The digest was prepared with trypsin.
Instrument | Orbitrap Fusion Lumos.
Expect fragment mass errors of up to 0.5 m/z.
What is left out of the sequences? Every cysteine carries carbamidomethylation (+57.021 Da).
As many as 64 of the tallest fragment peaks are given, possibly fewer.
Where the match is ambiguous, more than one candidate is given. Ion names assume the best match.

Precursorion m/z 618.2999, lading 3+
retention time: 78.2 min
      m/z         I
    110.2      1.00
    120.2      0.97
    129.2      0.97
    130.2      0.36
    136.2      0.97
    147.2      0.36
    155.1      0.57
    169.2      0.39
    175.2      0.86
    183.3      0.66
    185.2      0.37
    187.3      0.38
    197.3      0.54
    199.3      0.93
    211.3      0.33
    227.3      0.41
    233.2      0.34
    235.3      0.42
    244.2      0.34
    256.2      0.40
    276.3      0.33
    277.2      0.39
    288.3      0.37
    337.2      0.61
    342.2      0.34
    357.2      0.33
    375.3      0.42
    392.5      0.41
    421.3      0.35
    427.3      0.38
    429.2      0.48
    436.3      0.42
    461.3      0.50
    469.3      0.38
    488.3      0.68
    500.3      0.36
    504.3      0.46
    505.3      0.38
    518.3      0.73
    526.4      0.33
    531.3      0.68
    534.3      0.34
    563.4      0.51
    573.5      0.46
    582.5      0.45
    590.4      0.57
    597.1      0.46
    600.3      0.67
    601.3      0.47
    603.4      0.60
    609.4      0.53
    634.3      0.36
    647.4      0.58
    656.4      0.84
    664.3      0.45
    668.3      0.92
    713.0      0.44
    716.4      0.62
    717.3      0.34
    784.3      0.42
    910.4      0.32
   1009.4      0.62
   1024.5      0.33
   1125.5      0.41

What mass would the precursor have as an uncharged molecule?
Neutral mass: 1851.878 Da; formula: (m/z − 1.00728) × 3.

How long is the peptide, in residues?
Residue count: 15.

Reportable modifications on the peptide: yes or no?
Yes, this peptide has cyclisation to pyroglutamate on the N-terminus and oxidation on M4.

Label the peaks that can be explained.
110.2 -> immonium H; 120.2 -> immonium F; 175.2 -> y1; 656.4 -> y10++; 647.4 -> y5; 197.3 -> a2; 461.3 -> y7++; 429.2 -> b4; 713.0 -> y11++; 784.3 -> y6; 421.3 -> y3; 534.3 -> y4

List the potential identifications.
#1 [Gln->pyro-Glu]-QIGM[Oxidation]IFQDHHLLMDR 0.99

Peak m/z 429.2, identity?
The peak at m/z 429.2 is assigned to b4, which represents the first 4 residues (QIGM), charge 1+.

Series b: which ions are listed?
b4.

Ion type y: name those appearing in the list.
y1, y3, y4, y5, y6, y7, y10 and y11.

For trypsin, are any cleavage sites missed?
Zero missed sites.